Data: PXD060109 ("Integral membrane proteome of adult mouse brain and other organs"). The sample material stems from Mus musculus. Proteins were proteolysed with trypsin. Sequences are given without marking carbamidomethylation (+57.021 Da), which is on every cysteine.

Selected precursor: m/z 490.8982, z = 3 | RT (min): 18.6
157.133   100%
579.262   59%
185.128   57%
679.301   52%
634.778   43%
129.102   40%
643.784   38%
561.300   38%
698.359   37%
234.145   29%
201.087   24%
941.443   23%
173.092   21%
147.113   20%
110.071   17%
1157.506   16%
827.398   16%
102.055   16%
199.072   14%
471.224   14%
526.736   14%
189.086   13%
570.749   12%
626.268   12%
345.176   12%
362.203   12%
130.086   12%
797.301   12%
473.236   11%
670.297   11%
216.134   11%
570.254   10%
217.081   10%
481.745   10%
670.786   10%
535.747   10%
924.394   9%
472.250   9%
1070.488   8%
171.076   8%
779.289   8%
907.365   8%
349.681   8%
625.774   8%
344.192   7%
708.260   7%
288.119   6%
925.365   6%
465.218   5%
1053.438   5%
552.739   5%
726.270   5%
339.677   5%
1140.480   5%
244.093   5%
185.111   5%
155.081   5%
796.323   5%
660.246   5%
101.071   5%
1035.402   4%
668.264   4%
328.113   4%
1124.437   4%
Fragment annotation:
a2	157.133
y10++	579.262
b2	185.128
y12++	679.301
y11-H2O++	634.778
y1-H2O	129.102
y11++	643.784
y5	561.300
y6	698.359
y2	234.145
internal-AE	201.087
y8	941.443
y3-NH3++	173.092
y1	147.113
immonium H	110.071
y10	1157.506
y7	827.398
immonium E	102.055
internal-ES-H2O	199.072
y8++	471.224
y9-H2O++	526.736
internal-ES-CO	189.086
y10-NH3++	570.749
y3-NH3	345.176
y3	362.203
y1-NH3	130.086
y4-NH3	473.236
y12-H2O++	670.297
y2-H2O	216.134
y10-H2O++	570.254
internal-ES	217.081
y12-NH3++	670.786
y9++	535.747
y4-H2O	472.250
y9	1070.488
y6++	349.681
y3-H2O	344.192
internal-AES	288.119
internal-HAQQ	465.218
y10-NH3	1140.480
internal-EN	244.093
immonium Q	101.071
Suggested sequence: LAESENEHAQQSK, probability 99%
Chemical formula: C59H95N19O25; Calculated monoisotopic mass: 1469.6746 Da; Mass error: -1.3 ppm; Explained intensity: 86%; Bonds covered: 11 of 12; From protein: Tripartite motif-containing 12C (Trim12c, D3Z3L3); Position in protein: 215-227; Organism: Mus musculus; Order not shown by the fragments: A9-Q10